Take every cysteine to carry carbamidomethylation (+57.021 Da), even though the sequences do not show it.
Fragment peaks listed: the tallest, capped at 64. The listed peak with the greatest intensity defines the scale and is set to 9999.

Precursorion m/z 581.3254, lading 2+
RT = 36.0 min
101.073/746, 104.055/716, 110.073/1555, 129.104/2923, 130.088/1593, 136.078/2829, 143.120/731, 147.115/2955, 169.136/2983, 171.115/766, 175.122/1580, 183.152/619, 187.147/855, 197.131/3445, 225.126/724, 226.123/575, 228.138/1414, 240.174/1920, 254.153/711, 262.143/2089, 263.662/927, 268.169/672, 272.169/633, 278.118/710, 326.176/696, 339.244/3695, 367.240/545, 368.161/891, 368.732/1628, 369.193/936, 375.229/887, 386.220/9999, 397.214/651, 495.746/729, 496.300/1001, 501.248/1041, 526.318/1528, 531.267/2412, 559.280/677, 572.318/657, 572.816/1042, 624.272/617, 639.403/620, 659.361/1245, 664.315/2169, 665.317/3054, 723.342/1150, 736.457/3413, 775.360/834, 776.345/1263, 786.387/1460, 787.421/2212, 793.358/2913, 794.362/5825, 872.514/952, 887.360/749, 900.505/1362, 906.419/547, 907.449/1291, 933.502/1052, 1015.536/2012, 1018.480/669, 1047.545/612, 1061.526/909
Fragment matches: [(147.115, "y1 +K"), (262.143, "y2 +D"), (375.229, "y3 +L"), (496.300, "b4"), (659.361, "b5 +Y"), (787.421, "b6 +Q"), (900.505, "b7 +L"), (1015.536, "b8 +D"), (129.104, "y1-H2O"), (130.088, "y1-NH3"), (872.514, "a7"), (572.318, "precursor-H2O²⁺"), (572.816, "precursor-NH3²⁺"), (101.073, "imm Q"), (136.078, "imm Y")]
Proposed peptide: RPELYQLDK, 99%
Modified residues: none; Theoretical neutral mass: 1160.6190 Da; Error: +14.9 ppm; Matched intensity: 24%; Cleavages seen: 5 of 8; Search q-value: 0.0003

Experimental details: Sample details: material: bacterial cells; medium: meat simulation medium; time: exponential growth phase. The enzyme used for digestion was trypsin. MS/MS on Q Exactive HF-X, fragmentation by HCD.